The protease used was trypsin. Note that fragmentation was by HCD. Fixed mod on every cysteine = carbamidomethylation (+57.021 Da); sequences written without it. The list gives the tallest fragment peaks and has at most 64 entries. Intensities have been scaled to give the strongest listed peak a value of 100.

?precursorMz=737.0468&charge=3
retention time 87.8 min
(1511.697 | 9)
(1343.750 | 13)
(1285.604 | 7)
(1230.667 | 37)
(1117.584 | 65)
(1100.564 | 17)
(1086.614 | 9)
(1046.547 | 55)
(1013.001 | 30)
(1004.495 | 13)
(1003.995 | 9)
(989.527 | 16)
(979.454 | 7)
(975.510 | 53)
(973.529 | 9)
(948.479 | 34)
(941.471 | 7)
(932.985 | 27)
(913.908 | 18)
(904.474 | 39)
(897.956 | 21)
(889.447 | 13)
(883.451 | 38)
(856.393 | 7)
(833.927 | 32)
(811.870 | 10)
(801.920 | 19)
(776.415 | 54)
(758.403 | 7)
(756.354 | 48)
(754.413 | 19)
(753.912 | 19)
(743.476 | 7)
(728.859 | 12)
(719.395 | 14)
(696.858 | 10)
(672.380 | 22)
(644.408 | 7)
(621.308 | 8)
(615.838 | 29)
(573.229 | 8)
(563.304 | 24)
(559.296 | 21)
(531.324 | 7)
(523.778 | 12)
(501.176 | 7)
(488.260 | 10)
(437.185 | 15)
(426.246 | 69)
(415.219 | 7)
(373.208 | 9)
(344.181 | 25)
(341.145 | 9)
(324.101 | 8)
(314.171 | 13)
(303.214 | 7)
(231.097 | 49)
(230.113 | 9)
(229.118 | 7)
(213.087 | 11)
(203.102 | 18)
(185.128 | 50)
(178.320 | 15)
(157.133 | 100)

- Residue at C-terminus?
  Arginine (R)

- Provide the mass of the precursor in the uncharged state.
  Mass (neutral) 2208.119 Da, computed as (m/z − 1.00728) × 3.

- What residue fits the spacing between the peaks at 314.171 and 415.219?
  That is a gap of 101.048, so it matches threonine (T) (residue mass 101.048).

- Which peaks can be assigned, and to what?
  426.246  y4
563.304  y5
719.395  y7
776.415  y8
904.474  y9
975.510  y10
488.260  y10(2+)
1046.547  y11
523.778  y11(2+)
1117.584  y12
559.296  y12(2+)
1230.667  y13
615.838  y13(2+)
1343.750  y14
672.380  y14(2+)
753.912  y15(2+)
833.927  y16(2+)
897.956  y17(2+)
948.479  y18(2+)
1013.001  y19(2+)
185.128  b2
314.171  b3
415.219  b4
979.454  b8
1100.564  y12-NH3
889.447  y17-NH3(2+)
1003.995  y19-H2O(2+)
1004.495  y19-NH3(2+)
157.133  a2
203.102  internal ET-CO
213.087  internal ET-H2O
230.113  internal TQ
231.097  internal ET
324.101  internal CY
344.181  internal IET
437.185  internal CYL
754.413  y15(2+) M+1

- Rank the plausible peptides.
  1) AIETQCYLLAAAQGGVHPGPR - strong
2) AIETQCYILAAAQGGVHPGPR - very weak

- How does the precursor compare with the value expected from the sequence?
  That is an error of +3.4 ppm, since the calculated m/z is 737.0443.